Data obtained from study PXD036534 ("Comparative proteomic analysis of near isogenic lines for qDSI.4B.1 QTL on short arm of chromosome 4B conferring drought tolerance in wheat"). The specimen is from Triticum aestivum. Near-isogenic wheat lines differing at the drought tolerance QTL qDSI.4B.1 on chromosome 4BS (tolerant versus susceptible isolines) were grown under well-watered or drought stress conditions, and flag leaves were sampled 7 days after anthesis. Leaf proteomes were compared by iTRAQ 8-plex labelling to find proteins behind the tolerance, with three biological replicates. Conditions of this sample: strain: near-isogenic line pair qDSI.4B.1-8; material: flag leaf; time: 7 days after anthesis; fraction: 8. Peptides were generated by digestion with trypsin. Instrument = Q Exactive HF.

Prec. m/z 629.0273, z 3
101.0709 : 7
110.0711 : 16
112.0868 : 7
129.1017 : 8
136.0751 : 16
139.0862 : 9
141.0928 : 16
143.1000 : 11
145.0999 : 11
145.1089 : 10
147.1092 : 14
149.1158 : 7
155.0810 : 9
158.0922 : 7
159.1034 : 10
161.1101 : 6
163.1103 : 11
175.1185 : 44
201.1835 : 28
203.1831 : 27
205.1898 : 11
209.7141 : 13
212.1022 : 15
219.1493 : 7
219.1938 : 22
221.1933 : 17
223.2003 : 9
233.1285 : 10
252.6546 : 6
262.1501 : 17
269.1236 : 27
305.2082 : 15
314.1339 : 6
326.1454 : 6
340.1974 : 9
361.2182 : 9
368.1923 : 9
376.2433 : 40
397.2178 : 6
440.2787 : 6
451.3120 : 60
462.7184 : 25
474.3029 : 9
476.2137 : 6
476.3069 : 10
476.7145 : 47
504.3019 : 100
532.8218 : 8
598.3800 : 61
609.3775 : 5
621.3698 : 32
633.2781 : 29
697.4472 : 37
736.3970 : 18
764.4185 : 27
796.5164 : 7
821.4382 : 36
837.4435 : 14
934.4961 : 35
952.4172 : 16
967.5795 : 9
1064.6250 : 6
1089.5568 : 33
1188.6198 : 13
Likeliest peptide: [iTRAQ8plex]-AQPYGPGGGVVFK[iTRAQ8plex] 0.99
Modifications: an iTRAQ 8-plex tag on the N-terminus and an iTRAQ 8-plex tag on K13
Chemical formula: C74[13C]14H137N21[15N]2O22
Share of listed intensity explained: 46%
Neutral mass: 1884.060 Da
Order not shown by the fragments: P3-Y4
Fragment assignments: 101.0709 Q immonium; 136.0751 Y immonium; 212.1022 internal-GPG; 269.1236 internal-GPGG; 305.2082 cleaved tag; 368.1923 internal-PGGGV; 376.2433 b1; 451.3120 y1; 476.3069 a2; 504.3019 b2; 532.8218 y8++; 598.3800 y2; 697.4472 y3; 764.4185 b4; 796.5164 y4; 821.4382 b5; 967.5795 y7; 1064.6250 y8; 1089.5568 b9; 1188.6198 b10